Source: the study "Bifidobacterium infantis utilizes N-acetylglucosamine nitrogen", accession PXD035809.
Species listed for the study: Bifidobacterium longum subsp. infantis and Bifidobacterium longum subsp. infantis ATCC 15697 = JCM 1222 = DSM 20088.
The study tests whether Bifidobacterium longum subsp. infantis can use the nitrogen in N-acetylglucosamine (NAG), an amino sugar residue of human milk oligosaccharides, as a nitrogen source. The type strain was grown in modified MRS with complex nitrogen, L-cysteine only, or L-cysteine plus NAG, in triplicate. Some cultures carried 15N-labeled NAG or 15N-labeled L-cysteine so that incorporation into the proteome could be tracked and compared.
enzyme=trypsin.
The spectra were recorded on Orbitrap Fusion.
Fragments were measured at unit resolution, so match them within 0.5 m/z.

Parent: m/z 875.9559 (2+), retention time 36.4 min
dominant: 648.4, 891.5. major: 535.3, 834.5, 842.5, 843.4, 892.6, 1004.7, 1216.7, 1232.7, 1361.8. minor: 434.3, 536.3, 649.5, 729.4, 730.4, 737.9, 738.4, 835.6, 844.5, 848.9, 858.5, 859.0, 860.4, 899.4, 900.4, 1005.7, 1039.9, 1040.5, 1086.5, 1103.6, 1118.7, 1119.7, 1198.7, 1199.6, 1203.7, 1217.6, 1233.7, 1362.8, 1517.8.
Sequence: EFIENNLGWITTVSK
Confidence in the match: very strong
Next best: none in contention
Modifications: none | Molecular formula: C80H123N19O25 | Monoisotopic mass: 1749.8938 Da | Precursor mass error: +2.0 ppm | Backbone bonds with an ion: 11 of 14 | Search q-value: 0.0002 | Protein: Pyridoxamine 5'-phosphate oxidase-related, FMN-binding (Blon_1007, B7GQM3) | Position in protein: 10-24 | Taxon: Bifidobacterium longum | Precursor neutral mass: 1749.897 Da | Residues the ladder does not order: E1-F2, T12-V13, S14-K15
Assigned peaks:
ion	m/z
y(4)	434.3
y(5)	535.3
y(5) isotope	536.3
y(6)	648.4
y(6) isotope	649.5
b(6)-H2O	729.4
y(13)++	737.9
y(7)	834.5
y(7) isotope	835.6
b(7)-H2O	842.5
b(7)-NH3	843.4
b(7)-NH3 isotope	844.5
b(7)	860.4
y(8)	891.5
y(8) isotope	892.6
b(8)-H2O	899.4
b(8)-NH3	900.4
y(9)	1004.7
y(9) isotope	1005.7
b(9)-NH3	1086.5
b(9)	1103.6
y(10)	1118.7
y(10) isotope	1119.7
b(10)-H2O	1198.7
b(10)-NH3	1199.6
b(10)	1216.7
b(10) isotope	1217.6
y(11)	1232.7
y(11) isotope	1233.7
y(12)	1361.8
y(12) isotope	1362.8
b(13)	1517.8